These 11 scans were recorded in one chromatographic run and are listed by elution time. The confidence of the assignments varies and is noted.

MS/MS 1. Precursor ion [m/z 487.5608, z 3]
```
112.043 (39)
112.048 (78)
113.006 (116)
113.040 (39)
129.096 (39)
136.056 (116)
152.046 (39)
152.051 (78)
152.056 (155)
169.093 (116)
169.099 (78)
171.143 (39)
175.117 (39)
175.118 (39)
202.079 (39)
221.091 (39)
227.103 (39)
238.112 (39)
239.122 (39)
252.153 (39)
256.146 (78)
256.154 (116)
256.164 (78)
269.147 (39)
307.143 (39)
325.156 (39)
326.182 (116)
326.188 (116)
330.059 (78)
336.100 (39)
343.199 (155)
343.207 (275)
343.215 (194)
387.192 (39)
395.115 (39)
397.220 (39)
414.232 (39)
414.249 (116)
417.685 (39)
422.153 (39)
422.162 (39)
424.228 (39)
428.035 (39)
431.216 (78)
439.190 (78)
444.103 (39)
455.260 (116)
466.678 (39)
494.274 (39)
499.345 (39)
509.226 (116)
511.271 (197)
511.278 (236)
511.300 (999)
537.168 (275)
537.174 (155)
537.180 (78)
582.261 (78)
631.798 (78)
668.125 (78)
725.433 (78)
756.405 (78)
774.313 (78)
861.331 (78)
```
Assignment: SNS[Phospho]PAPASSAPAPAR
Confidence in the match: fairly high, 90%
Next best: S[Phospho]NSPAPASSAPAPAR (very low, 5%)
Positional isomers that this scan does not fully resolve.
Modifications: phosphorylation on S3 | Formula: C57H94N19O24P | Bond coverage: 7 of 14 | Order not shown by the fragments: S1-N2, S3-A5, P6-A7, S8-A10, P13-A14
Assigned peaks, taking the likeliest candidate: 175.118 -> y1+, 202.079 -> b2+, 256.154 -> y5++, 326.182 -> y3-NH3+, 343.207 -> y3+, 397.220 -> y4-NH3+, 414.249 -> y4+, 439.190 -> b5-H3PO4+, 494.274 -> y5-NH3+, 511.300 -> y5+, 537.168 -> b5+, 756.405 -> y8+, 861.331 -> b9-H2O+

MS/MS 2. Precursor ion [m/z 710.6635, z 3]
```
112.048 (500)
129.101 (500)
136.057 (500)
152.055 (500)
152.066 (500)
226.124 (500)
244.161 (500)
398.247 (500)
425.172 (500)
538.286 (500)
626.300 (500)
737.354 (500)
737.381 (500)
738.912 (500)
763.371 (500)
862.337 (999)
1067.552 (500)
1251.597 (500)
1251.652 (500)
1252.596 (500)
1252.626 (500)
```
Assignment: QKSTEPQPSAS[Phospho]ATAAVAT[Phospho]PK
Confidence in the match: very low, 20%
Next best: QKST[Phospho]EPQPSASATAAVAT[Phospho]PK (very low, 10%); QKS[Phospho]TEPQPSASATAAVAT[Phospho]PK (very low, 10%); QKSTEPQPS[Phospho]ASATAAVAT[Phospho]PK (very low, 5%)
Positional isomers that this scan does not fully resolve.
Assigned peaks, taking the likeliest candidate: 129.101 -> y1-H2O+, 244.161 -> y2+, 398.247 -> y4-H3PO4+, 425.172 -> y3+, 737.354 -> y7+

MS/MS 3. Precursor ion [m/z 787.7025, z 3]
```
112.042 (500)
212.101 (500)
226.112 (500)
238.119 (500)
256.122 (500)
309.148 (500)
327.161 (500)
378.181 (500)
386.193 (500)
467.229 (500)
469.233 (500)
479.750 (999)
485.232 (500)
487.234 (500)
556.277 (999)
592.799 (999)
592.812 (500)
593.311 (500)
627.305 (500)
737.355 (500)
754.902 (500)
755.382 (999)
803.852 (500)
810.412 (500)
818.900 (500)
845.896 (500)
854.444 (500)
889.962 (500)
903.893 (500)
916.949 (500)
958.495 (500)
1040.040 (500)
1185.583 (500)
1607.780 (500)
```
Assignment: SPAGTAAAGAPASS[Phospho]PEPSMRPGTGR
Confidence in the match: medium, 70%
Next best: SPAGTAAAGAPAS[Phospho]SPEPSMRPGTGR (very low, 15%)
Positional isomers that this scan does not fully resolve.
Assigned peaks, taking the likeliest candidate: 238.119 -> b3-H2O+, 467.229 -> b6-H2O+, 479.750 -> y9++, 485.232 -> b6+, 556.277 -> b7+, 592.799 -> y11++, 627.305 -> b8+, 737.355 -> b10-H2O+, 755.382 -> b10+, 803.852 -> y15++, 818.900 -> y17-H3PO4++, 958.495 -> y9+

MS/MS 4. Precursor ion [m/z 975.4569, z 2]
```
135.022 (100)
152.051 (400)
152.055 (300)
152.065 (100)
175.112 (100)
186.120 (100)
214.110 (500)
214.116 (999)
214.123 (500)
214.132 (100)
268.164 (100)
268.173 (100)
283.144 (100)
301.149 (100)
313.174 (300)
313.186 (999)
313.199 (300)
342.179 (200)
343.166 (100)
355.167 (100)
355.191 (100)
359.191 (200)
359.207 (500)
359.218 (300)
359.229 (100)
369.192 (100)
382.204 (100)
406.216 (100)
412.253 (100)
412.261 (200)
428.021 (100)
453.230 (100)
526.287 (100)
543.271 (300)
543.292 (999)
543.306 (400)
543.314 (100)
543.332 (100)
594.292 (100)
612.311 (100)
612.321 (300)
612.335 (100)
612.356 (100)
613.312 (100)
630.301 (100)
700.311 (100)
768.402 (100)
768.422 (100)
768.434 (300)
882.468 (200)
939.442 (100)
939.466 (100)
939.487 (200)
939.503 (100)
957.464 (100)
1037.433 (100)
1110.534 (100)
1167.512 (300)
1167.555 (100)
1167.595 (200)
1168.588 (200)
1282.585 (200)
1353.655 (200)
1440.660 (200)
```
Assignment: VNVVSADGGNGNGVS[Phospho]PSPSR
Confidence in the match: high, 98%
Modifications: phosphorylation on S15 | Formula: C75H125N26O33P | Bond coverage: 6 of 19 | Order not shown by the fragments: V1-N2, S5-N10, G11-S15, P16-S17, P18-R20
Assigned peaks: 186.120 -> a2+, 214.116 -> b2+, 313.186 -> b3+, 342.179 -> y3-NH3+, 359.207 -> y3+, 412.253 -> b4+, 543.292 -> y5+, 612.311 -> y6-H3PO4+, 768.402 -> y8-H3PO4+, 939.466 -> y10-H3PO4+, 1037.433 -> y10+, 1110.534 -> y12-H3PO4+, 1167.555 -> y13-H3PO4+, 1282.585 -> y14-H3PO4+, 1440.660 -> y16-H3PO4+

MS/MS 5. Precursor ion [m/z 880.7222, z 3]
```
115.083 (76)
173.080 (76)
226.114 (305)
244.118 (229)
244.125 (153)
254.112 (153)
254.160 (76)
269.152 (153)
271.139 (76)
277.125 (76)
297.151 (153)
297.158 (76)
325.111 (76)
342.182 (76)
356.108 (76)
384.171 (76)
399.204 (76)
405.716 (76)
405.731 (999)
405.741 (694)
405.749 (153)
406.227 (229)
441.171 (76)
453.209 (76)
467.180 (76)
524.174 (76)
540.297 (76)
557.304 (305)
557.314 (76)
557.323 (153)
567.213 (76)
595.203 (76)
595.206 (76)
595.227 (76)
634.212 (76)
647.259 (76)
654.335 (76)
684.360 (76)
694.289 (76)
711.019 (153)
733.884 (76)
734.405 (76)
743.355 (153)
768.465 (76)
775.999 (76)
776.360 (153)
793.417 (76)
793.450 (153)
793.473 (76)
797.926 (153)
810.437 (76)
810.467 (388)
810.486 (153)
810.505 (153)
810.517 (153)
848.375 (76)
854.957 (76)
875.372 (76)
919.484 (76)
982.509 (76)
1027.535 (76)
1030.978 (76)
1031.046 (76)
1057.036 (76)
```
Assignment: AATAPS[Phospho]GS[Phospho]ENGAVAIEEDPRPTSPR
Confidence in the match: low, 40%
Next best: AAT[Phospho]APS[Phospho]GSENGAVAIEEDPRPTSPR (very low, 30%); AAT[Phospho]APSGS[Phospho]ENGAVAIEEDPRPTSPR (very low, 20%)
Positional isomers that this scan does not fully resolve.
Assigned peaks, taking the likeliest candidate: 244.125 -> b3+, 254.160 -> y2-H2O+, 297.158 -> b4-H2O+, 342.182 -> y3-NH3+, 405.731 -> y7++, 557.304 -> y5+, 684.360 -> y12++, 733.884 -> y13++, 793.417 -> y7-NH3+, 797.926 -> y15++, 810.467 -> y7+

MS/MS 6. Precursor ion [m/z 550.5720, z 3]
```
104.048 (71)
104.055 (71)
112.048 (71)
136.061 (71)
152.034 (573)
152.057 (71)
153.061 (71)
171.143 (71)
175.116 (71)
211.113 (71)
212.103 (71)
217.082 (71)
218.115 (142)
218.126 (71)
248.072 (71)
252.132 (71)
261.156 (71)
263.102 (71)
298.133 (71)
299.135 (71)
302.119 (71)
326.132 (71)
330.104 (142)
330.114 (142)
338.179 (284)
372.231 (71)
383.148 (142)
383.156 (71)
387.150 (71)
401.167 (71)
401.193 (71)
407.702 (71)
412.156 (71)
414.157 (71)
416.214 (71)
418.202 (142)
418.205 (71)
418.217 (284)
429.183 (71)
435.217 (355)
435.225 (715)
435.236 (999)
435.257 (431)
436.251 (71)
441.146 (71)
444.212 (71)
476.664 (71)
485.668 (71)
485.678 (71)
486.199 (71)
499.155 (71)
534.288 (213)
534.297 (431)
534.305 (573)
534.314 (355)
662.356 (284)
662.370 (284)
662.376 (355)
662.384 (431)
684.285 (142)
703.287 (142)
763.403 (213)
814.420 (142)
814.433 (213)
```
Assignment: MS[Phospho]EVGSESTQVPYR
Confidence in the match: medium, 65%
Next best: MSEVGSES[Phospho]TQVPYR (very low, 20%); MSEVGS[Phospho]ESTQVPYR (very low, 10%)
Positional isomers that this scan does not fully resolve.
Assigned peaks, taking the likeliest candidate: 104.055 -> imm M, 175.116 -> y1+, 218.115 -> y3++, 330.114 -> b3-H3PO4+, 338.179 -> y2+, 418.205 -> y3-NH3+, 429.183 -> b4-H3PO4+, 435.236 -> y3+, 486.199 -> b5-H3PO4+, 534.305 -> y4+, 662.356 -> y5+, 763.403 -> y6+

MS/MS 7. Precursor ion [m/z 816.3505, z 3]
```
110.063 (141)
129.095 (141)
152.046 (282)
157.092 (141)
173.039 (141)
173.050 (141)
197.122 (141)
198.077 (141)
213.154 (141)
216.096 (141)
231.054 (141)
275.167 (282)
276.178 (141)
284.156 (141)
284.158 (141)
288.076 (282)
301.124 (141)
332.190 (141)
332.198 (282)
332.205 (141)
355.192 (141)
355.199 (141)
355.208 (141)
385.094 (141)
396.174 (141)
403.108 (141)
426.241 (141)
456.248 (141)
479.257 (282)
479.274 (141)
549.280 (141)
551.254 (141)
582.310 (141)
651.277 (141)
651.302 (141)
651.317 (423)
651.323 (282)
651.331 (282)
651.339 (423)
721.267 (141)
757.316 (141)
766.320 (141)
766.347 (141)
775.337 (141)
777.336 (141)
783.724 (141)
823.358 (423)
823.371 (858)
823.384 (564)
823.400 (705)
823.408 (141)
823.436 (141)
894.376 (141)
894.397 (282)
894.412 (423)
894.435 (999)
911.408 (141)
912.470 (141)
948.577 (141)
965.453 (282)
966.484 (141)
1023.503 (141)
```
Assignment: SPVATTAS[Phospho]LDGDDDGAAGDGDFGAGK
Confidence in the match: low, 50%
Next best: SPVATT[Phospho]ASLDGDDDGAAGDGDFGAGK (very low, 25%); SPVAT[Phospho]TASLDGDDDGAAGDGDFGAGK (very low, 5%)
Positional isomers that this scan does not fully resolve.
Assigned peaks, taking the likeliest candidate: 275.167 -> y3+, 284.158 -> b3+, 332.190 -> y4+, 355.199 -> b4+, 456.248 -> b5+, 479.257 -> y5+, 651.317 -> y7+, 766.347 -> y8+, 823.358 -> y9+, 894.397 -> y10+

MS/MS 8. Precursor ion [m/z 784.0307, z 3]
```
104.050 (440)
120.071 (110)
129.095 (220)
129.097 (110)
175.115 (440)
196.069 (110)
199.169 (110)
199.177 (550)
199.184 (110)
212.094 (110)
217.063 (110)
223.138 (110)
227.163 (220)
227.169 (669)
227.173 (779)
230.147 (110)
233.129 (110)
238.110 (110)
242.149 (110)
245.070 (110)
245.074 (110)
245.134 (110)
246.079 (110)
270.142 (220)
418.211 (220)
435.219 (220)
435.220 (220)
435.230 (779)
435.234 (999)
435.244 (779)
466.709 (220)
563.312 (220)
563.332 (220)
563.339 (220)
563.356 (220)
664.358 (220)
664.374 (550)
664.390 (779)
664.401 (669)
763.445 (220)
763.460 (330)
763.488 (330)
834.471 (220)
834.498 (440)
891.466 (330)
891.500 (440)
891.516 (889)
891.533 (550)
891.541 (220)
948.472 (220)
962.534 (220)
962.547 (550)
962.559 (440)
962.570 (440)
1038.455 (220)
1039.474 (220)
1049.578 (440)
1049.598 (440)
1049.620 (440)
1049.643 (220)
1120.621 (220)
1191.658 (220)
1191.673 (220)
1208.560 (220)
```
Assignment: LLMNS[Phospho]M[Oxidation]EDEAASAGAVTKPYR
Confidence in the match: medium, 65%
Next best: LLM[Oxidation]NS[Phospho]MEDEAASAGAVTKPYR (very low, 30%)
Positional isomers that this scan does not fully resolve.
Assigned peaks, taking the likeliest candidate: 104.050 -> imm M, 175.115 -> y1+, 199.184 -> a2+, 227.173 -> b2+, 418.211 -> y3-NH3+, 435.234 -> y3+, 563.332 -> y4+, 664.374 -> y5+, 763.445 -> y6+, 834.471 -> y7+, 891.500 -> y8+, 962.547 -> y9+, 1039.474 -> b20-H3PO4++, 1049.578 -> y10+, 1120.621 -> y11+, 1191.658 -> y12+

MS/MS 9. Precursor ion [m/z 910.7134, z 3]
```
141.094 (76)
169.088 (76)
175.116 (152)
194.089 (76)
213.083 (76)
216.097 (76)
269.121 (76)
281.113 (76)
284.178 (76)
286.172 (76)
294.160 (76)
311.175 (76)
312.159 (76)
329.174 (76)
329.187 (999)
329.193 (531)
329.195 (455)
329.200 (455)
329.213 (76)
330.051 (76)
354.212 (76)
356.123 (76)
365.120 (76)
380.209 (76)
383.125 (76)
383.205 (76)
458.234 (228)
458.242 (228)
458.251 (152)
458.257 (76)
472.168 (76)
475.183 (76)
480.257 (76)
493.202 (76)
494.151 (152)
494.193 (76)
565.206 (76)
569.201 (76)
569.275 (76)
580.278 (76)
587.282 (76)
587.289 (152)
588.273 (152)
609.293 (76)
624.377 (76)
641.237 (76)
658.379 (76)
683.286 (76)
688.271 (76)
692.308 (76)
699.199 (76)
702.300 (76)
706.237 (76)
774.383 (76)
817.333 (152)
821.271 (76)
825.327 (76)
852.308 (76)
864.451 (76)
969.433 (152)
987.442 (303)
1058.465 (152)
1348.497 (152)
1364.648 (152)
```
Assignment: LGEPGSGPDDDEVLLAT[Phospho]S[Phospho]DDEEPGR
Confidence in the match: low, 40%
Next best: LGEPGS[Phospho]GPDDDEVLLAT[Phospho]SDDEEPGR (very low, 30%); LGEPGS[Phospho]GPDDDEVLLATS[Phospho]DDEEPGR (very low, 20%)
Positional isomers that this scan does not fully resolve.
Assigned peaks, taking the likeliest candidate: 175.116 -> y1+, 329.193 -> y3+, 458.234 -> y4+, 569.275 -> y5-H2O+, 580.278 -> b7-H2O+, 587.282 -> y5+, 702.300 -> y6+, 817.333 -> y7+

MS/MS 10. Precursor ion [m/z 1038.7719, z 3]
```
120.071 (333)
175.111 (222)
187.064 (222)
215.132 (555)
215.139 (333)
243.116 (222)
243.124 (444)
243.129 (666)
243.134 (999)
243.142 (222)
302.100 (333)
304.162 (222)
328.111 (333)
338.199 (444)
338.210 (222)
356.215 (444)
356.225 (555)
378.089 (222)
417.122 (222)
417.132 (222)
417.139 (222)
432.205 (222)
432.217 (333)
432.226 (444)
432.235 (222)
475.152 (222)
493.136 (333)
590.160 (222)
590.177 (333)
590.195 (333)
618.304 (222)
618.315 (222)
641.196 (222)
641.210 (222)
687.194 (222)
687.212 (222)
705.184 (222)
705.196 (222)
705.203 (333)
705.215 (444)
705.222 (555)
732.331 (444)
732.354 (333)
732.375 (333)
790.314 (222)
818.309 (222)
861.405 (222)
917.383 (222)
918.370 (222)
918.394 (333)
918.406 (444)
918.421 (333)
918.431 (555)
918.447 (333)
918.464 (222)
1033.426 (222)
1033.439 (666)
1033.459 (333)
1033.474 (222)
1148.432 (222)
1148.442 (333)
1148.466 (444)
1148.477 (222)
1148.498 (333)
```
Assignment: ELLMPDDM[Oxidation]DDLVDADDFDDGENWQER
Confidence in the match: medium, 65%
Next best: ELLM[Oxidation]PDDMDDLVDADDFDDGENWQER (very low, 25%)
Positional isomers that this scan does not fully resolve.
Assigned peaks, taking the likeliest candidate: 215.139 -> a2+, 243.134 -> b2+, 302.100 -> DAD internal, 304.162 -> y2+, 338.210 -> b3-H2O+, 356.215 -> b3+, 417.122 -> DADD internal, 432.217 -> y3+, 475.152 -> PDDM[Oxidation] internal, 590.177 -> PDDM[Oxidation]D internal, 618.304 -> y4+, 705.203 -> PDDM[Oxidation]DD internal, 732.354 -> y5+, 790.314 -> y13-NH3++, 918.406 -> y7+, 1033.439 -> y8+, 1148.466 -> y9+

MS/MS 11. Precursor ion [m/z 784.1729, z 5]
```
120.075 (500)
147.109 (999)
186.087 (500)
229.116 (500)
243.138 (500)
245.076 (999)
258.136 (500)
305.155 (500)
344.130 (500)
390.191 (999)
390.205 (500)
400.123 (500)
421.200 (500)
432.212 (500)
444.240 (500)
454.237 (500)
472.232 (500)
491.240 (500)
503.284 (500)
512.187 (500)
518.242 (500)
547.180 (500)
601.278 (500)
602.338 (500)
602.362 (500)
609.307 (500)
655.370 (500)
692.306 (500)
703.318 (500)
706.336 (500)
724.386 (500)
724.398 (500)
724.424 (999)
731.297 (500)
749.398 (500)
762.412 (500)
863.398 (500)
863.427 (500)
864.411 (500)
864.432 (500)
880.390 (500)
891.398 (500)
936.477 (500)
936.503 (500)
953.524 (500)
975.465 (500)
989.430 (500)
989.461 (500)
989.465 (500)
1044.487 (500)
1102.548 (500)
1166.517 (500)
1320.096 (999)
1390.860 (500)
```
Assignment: M[Oxidation]AGEIKDEVIDADDSLEEDFKAEAISSENM[Oxidation]VLNEK
Confidence in the match: fairly high, 90%
Modifications: oxidation on M1 and oxidation on M30 | Formula: C163H262N40O67S2 | Bond coverage: 9 of 34 | Order not shown by the fragments: M1-V9, D11-D19, F20-I25, S26-E28, N33-K35
Assigned peaks: 243.138 -> y4-H2O++, 390.205 -> y3+, 432.212 -> y7++, 503.284 -> y4+, 602.362 -> y5+, 609.307 -> y16+++, 749.398 -> y6+, 863.427 -> y7+, 864.432 -> y7+ isotope, 989.461 -> b9+, 1102.548 -> b10+, 1166.517 -> y10+

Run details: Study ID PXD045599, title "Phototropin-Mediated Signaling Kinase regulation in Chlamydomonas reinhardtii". The material is from Chlamydomonas reinhardtii. Enzyme: trypsin. Which instrument? TripleTOF 5600.